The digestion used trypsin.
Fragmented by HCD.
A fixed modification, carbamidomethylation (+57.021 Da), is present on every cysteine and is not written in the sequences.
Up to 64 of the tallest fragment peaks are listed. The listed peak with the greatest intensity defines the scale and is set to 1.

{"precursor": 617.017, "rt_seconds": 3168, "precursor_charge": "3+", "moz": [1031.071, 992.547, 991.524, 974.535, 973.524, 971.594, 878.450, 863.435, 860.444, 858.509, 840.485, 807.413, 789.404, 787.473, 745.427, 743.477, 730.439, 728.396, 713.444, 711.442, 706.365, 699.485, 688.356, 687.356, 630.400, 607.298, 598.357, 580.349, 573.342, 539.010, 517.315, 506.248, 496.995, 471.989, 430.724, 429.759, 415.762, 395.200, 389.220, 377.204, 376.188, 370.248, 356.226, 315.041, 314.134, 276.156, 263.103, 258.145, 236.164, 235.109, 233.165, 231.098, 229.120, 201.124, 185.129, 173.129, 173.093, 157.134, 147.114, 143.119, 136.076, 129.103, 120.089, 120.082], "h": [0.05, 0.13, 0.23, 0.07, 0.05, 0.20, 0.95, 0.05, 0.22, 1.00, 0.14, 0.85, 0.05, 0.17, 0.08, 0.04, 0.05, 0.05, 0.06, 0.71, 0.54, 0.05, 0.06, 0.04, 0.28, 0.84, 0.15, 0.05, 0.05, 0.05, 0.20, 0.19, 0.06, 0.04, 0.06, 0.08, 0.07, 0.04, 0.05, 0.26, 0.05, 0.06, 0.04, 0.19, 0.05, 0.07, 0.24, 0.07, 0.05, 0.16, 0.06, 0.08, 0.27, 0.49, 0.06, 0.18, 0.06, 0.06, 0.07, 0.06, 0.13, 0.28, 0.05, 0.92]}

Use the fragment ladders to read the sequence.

Charge 3+ and m/z 617.017 put the neutral mass of the precursor at 1848.029 Da.

y series, C-terminal end first, starting from the mass of water plus a proton (19.018):
y1 147.114: +128.096 = K
y2 276.156: +129.042 = E
y3 377.204: +101.048 = T
y4 506.248: +129.044 = E
y5 607.298: +101.050 = T
y6 706.365: +99.067 = V
y7 807.413: +101.048 = T
y8 878.450: +71.037 = A
y9 991.524: +113.074 = L/I
How far from the last y ion to MH+? 857.51 = a gap of unknown composition

b ions, from the N-terminus, starting at a proton (1.007):
b2 229.120: +228.113 = tentatively D + L/I, or E + V, or M + P, order unknown
b? 598.357: +369.237 = a gap of unknown composition
b? 711.442: +113.085 = L/I
b? 858.509: +147.067 = F
b? 971.594: +113.085 = L/I

Result: [228.113][369.237]LFLATVTETEK, incomplete where a mass is shown. L = Leu or Ile.

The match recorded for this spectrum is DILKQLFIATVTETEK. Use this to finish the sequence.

228.113 Da is DI, whose residues add up to 228.111.
369.237 Da is LKQ, whose residues add up to 369.238.
Calculated mass 1848.024 Da; observed 1848.029 Da.

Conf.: 99%
Fragment annotation: 147.114 is y1, 276.156 is y2, 377.204 is y3, 506.248 is y4, 607.298 is y5, 706.365 is y6, 807.413 is y7, 878.450 is y8, 991.524 is y9, 229.120 is b2, 598.357 is b5, 711.442 is b6, 356.226 is b6(2+), 858.509 is b7, 429.759 is b7(2+), 971.594 is b8, 129.103 is y1-H2O, 258.145 is y2-H2O, 688.356 is y6-H2O, 789.404 is y7-H2O, 395.200 is y7-H2O(2+), 860.444 is y8-H2O, 430.724 is y8-H2O(2+), 973.524 is y9-H2O, 745.427 is y13-H2O(2+), 580.349 is b5-H2O, 201.124 is a2, 157.134 is internal IA-CO, 173.093 is internal AT, 185.129 is internal IA, 231.098 is internal TE, 370.248 is internal LKQ, 389.220 is internal QLF, 517.315 is internal KQLF, 120.082 is F immonium